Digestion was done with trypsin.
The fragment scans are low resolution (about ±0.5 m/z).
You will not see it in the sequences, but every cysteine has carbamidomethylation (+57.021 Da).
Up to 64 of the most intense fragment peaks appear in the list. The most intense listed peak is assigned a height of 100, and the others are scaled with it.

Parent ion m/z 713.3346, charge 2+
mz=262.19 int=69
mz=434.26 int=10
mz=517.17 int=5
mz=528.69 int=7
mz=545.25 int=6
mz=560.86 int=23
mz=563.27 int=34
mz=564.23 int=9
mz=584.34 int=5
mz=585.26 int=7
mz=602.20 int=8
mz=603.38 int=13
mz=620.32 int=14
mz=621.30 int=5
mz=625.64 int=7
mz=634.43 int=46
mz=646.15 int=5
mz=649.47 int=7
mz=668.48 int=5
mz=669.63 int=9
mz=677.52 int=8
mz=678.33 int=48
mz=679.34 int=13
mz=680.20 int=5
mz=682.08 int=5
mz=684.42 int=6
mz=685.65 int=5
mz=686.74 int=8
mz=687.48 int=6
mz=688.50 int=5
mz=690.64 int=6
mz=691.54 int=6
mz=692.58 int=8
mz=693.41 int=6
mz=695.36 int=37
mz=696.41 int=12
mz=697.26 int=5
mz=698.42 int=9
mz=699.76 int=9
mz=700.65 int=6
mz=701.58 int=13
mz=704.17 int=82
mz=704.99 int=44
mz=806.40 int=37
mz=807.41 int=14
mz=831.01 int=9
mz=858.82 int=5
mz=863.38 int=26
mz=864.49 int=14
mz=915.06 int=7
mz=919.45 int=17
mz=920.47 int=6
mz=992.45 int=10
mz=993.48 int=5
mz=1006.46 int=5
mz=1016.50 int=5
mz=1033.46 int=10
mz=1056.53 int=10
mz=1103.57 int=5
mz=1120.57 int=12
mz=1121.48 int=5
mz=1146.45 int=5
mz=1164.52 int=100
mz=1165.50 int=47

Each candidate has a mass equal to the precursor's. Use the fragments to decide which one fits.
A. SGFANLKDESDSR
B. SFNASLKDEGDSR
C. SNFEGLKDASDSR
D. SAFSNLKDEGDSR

Candidate D. Count the b and y ions that match: 3 for A, 12 for B, 3 for C and 16 for D.

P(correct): 0.99
Fragment assignments: 262.19 = y2, 434.26 = y4, 545.25 = y5-H2O, 560.86 = y10^2, 563.27 = y5, 564.23 = y5 13C, 603.38 = b6-NH3, 620.32 = b6, 621.30 = b6 13C, 634.43 = y11^2, 678.33 = y6, 679.34 = y6 13C, 704.17 = prec-H2O^2, 806.40 = y7, 807.41 = y7 13C, 863.38 = b8, 864.49 = b8 13C, 919.45 = y8, 920.47 = y8 13C, 992.45 = b9, 993.48 = b9 13C, 1016.50 = y9-NH3, 1033.46 = y9, 1103.57 = y10-NH3, 1120.57 = y10, 1121.48 = y10 13C, 1146.45 = b11-H2O, 1164.52 = b11, 1165.50 = b11 13C